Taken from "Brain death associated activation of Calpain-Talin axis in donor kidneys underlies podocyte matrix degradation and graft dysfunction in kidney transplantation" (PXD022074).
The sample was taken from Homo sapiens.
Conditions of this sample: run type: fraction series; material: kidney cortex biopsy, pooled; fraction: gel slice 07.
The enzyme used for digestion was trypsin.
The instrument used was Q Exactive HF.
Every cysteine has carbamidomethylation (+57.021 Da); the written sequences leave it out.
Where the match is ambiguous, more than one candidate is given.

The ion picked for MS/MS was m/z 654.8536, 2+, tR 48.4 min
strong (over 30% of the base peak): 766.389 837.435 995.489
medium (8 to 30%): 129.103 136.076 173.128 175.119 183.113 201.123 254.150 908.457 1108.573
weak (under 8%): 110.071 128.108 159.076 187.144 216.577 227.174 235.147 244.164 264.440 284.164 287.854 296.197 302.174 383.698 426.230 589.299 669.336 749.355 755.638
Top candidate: VTLSAAPPSYFR - 0.99
Mods: none; Formula: C61H93N15O17; Monoisotopic mass: 1307.6874 Da; Precursor mass error: +4.0 ppm; Bonds covered: 6 of 11; Protein: Spondin-1 (SPON1, Q9HCB6); Neutral mass: 1307.693 Da; Order not shown by the fragments: V1-T2, P8-F11
Fragment ions: 175.119 y1; 669.336 y5; 766.389 y6; 383.698 y6²⁺; 908.457 y8; 995.489 y9; 1108.573 y10; 201.123 b2; 749.355 y6-NH3; 183.113 b2-H2O; 296.197 b3-H2O; 173.128 a2; 159.076 SA internal; 302.174 TLS internal; 136.076 immonium Y